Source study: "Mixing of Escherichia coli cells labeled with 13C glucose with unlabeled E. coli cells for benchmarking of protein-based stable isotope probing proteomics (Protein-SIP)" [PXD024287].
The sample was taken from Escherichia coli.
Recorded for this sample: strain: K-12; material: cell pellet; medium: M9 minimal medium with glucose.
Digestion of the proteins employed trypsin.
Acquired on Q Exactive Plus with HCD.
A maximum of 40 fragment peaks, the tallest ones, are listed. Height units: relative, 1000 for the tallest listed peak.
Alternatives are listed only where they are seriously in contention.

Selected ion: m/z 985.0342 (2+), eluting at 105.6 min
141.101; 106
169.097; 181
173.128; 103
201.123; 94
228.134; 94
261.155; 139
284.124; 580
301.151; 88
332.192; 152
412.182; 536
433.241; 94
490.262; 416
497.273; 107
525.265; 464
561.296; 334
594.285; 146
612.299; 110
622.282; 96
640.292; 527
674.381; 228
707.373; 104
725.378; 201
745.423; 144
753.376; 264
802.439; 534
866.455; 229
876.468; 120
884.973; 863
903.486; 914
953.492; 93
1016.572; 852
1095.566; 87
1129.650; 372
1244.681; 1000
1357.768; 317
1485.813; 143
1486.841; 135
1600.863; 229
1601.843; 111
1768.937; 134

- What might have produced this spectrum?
  VTPADQIDIITGALAGTANK
Match probability: 99%
Next best: none in contention

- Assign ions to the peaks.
  1244.681 → y13
903.486 → y10
884.973 → y18++
1016.572 → y11
284.124 → int. PAD
412.182 → int. PADQ
802.439 → y9
640.292 → int. PADQID
525.265 → int. PADQI
490.262 → y5
1129.650 → y12
561.296 → y6
1357.768 → y14
1600.863 → y16
674.381 → y7
725.378 → b7
169.097 → int. PA
332.192 → y3
594.285 → b6-H2O
745.423 → y8
1485.813 → y15
261.155 → y2
1768.937 → y18
876.468 → y18-NH3++
612.299 → b6
141.101 → int. PA-CO
707.373 → b7-H2O
173.128 → a2
201.123 → b2
433.241 → y4
953.492 → b9
301.151 → int. AGTA

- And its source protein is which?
  Acetylglutamate kinase (argB, P0A6C9), residues 67 to 86.

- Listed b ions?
  b2, b6, b7 and b9.

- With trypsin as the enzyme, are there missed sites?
  Zero.